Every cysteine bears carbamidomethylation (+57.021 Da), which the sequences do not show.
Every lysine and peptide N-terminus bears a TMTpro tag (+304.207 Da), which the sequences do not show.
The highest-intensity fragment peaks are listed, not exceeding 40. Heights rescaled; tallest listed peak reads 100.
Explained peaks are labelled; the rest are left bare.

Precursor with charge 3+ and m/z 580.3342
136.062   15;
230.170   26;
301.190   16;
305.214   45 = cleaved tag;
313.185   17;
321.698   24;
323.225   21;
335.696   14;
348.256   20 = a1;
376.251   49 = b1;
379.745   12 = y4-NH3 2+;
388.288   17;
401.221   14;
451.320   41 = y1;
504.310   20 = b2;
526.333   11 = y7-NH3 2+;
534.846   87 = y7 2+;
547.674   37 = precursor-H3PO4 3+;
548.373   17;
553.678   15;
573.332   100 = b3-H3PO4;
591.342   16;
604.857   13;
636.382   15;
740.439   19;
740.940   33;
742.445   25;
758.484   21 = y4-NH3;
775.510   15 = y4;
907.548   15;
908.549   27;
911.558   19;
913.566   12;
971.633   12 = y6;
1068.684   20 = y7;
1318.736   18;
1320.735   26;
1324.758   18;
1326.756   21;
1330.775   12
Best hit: AQS(+79.97)PPVPARK 99%
Mods: phosphorylation on S3; Monoisotopic mass: 1737.9788 Da; Mass error: +1.1 ppm; Matched intensity: 50%; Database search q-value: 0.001; Precursor neutral mass: 1737.981 Da

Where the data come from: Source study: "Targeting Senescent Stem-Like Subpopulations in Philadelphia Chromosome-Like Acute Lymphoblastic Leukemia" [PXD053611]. Sample source (organism): Mus musculus. Sample conditions: run type: fraction series; material: leukemia cells from xenograft; health: CRLF2-rearranged Ph-like B-cell acute lymphoblastic leukemia; treatment: ruxolitinib in vivo; extract: TiO2 phosphopeptide enrichment; mixed channels: ruxolitinib 0, 3, 7, 28, 56 days in two xenograft models; fraction: 2. The digestion used trypsin. Recorded with HCD fragmentation (instrument: Q Exactive HF).